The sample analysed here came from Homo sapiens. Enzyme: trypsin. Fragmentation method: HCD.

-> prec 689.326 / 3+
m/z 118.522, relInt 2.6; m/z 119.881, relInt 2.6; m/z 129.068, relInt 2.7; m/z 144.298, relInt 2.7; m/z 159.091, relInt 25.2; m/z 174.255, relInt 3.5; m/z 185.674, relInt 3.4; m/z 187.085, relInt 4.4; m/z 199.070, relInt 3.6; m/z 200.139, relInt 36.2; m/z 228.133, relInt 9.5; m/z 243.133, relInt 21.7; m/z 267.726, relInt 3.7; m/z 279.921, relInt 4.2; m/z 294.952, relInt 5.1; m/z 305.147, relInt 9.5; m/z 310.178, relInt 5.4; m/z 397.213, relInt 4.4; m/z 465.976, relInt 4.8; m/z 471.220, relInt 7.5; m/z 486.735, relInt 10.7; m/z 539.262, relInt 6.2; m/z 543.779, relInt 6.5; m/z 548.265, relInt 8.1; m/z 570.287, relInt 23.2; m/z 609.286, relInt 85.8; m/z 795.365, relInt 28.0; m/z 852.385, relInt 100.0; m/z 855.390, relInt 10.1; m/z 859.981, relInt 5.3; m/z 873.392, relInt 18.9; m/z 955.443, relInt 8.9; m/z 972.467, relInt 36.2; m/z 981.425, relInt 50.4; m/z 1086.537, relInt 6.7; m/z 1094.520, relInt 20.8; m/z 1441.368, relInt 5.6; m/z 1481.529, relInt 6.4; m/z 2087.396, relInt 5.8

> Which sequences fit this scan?
NIDQVSSEVLEGWPDSYK (0.99)

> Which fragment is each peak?
159.091 is immonium W, 200.139 is a2, 228.133 is b2, 243.133 is LE internal, 305.147 is y5^2+, 310.178 is y2, 397.213 is y3, 471.220 is b4, 570.287 is b5, 609.286 is y5, 795.365 is y6, 852.385 is y7, 855.390 is b8-H2O, 873.392 is b8, 955.443 is b9-NH3, 972.467 is b9, 981.425 is y8, 1094.520 is y9

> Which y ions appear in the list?
y2, y3, y5, y6, y7, y8 and y9.

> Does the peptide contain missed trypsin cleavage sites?
There are none.

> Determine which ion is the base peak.
Peak at m/z 852.385, assigned y7: the last 7 residues (GWPDSYK), charge 1+.

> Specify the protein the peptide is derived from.
Toll-like receptor 1 (TLR1, Q15399), residues 538 to 555; number of other genes with the same peptide: 1.